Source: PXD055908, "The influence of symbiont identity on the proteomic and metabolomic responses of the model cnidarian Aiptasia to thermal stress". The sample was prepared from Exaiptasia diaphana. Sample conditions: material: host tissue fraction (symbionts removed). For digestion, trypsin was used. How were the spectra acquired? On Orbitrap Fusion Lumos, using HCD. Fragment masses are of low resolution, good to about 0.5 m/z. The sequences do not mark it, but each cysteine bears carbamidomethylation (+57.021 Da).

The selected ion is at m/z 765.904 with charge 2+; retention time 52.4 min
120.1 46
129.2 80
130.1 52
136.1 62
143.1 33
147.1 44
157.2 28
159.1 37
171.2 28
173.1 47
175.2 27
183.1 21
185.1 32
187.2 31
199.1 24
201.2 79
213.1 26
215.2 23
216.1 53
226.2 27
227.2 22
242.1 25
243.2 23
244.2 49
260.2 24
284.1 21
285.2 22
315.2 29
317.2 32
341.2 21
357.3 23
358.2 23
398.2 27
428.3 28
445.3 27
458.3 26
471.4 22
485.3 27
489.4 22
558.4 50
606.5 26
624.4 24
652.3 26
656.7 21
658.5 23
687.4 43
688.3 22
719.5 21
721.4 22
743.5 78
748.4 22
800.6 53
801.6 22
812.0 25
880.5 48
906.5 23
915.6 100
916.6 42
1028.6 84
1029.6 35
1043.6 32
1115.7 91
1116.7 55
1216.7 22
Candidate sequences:
1. AENTSLDIELQGLK	confident, 99%
Monoisotopic mass: 1529.7937 Da | Share of listed intensity explained: 50% | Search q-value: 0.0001 | Protein: Uncharacterized protein (A0A913XQA7) | Position in protein: 2532-2545 | Organism: Exaiptasia diaphana | Neutral mass: 1529.793 Da | Residues the ladder does not order: A1-E2
Peak annotations: 915.6 y8+ | 1115.7 y10+ | 1028.6 y9+ | 129.2 y1-H2O+ | 201.2 b2+ | 1116.7 y10+ iso1 | 800.6 y7+ | 558.4 y5+ | 173.1 a2+ | 147.1 y1+ | 687.4 y6+ | 916.6 y8+ iso1 | 1029.6 y9+ iso1 | 317.2 y3+ | 315.2 b3+ | 428.3 y4-NH3+ | 485.3 b5-H2O+ | 398.2 b4-H2O+ | 445.3 y4+ | 458.3 y8++ | 242.1 y2-H2O+ | 260.2 y2+ | 1216.7 y11+ | 721.4 y13-H2O++ | 688.3 y6+ iso1 | 801.6 y7+ iso1 | 183.1 b2-H2O+